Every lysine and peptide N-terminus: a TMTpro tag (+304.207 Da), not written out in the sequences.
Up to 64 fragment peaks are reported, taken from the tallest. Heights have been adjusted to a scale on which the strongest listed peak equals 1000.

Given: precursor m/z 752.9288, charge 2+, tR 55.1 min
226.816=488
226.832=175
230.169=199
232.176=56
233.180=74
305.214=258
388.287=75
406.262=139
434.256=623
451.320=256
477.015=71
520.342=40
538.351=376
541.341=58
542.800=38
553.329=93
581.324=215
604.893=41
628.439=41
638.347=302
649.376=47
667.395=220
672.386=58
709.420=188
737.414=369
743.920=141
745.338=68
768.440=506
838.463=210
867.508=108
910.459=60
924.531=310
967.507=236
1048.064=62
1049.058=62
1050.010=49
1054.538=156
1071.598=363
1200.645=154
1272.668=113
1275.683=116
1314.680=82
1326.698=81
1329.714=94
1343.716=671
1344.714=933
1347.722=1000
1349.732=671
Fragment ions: y1 +K at 451.32, y2 +S at 538.35, y3 +E at 667.40, y4 +T at 768.44, y5 +V at 867.51, y6 +G at 924.53, y7 +F at 1071.60, b1 +E at 434.26, b2 +F at 581.32, b3 +G at 638.35, b4 +V at 737.41, b5 +T at 838.46, b6 +E at 967.51, b7 +S at 1054.54, y2-H2O at 520.34, a1 at 406.26, a2 at 553.33, a4 at 709.42, p-H2O^2 at 743.92, intact tag at 305.21
Proposed peptide: EFGVTESK - 99%
Calculated monoisotopic mass: 1503.8430 Da | Share of listed intensity explained: 48% | Bond coverage: 7 of 7 | Protein match: Major facilitator family transporter (Bd0693, Q6MPZ5) | Residues: 37-44 | Species: Bdellovibrio bacteriovorus | Neutral mass: 1503.843 Da | Order not fixed by the main ion series: none

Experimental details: Sample source (organism): Bdellovibrio bacteriovorus HD100. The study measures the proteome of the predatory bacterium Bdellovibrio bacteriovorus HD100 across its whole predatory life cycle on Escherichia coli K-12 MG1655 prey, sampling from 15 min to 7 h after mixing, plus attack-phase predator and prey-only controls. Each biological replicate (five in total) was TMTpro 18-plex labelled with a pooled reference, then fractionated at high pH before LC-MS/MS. Sample conditions: strain: HD100 and K-12 MG1655; material: cell pellet; genotype: wild type; medium: Ca/HEPES buffer. Protease: trypsin. Spectra from Orbitrap Fusion Lumos.